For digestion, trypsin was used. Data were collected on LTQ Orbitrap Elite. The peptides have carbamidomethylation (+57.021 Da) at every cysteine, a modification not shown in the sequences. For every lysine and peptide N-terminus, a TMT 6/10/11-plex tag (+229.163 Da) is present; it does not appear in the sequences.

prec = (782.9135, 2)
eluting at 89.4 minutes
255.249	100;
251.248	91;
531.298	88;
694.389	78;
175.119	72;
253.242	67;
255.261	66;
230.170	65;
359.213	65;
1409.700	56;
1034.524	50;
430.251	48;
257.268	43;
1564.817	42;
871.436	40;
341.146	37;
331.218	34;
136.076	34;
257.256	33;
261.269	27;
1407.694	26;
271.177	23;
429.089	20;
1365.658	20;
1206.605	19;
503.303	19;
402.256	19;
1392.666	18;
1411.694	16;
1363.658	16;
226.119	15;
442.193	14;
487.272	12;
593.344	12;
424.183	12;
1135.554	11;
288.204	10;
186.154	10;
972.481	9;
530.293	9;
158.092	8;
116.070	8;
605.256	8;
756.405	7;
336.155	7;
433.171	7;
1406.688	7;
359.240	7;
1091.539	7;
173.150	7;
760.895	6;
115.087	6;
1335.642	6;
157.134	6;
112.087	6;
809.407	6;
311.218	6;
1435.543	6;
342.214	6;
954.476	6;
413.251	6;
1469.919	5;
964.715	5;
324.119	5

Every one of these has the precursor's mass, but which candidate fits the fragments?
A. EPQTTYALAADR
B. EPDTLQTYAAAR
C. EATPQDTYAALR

Which one? C, EATPQDTYAALR.

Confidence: 99%
Ion assignments: 175.119 y1, 288.204 y2, 359.240 y3, 593.344 y5, 694.389 y6, 809.407 y7, 1034.524 y9, 359.213 b1, 430.251 b2, 531.298 b3, 756.405 b5, 871.436 b6, 972.481 b7, 1135.554 b8, 158.092 y1-17, 271.177 y2-17, 342.214 y3-17, 413.251 y4-17, 954.476 b7-18, 331.218 a1, 402.256 a2, 503.303 a3, 1564.817 prec, 226.119 int(PQ), 336.155 int(TYA), 341.146 int(PQD), 442.193 int(TPQD), 605.256 int(PQDTY), 112.087 imm. R-17, 136.076 imm. Y, 230.170 cleaved tag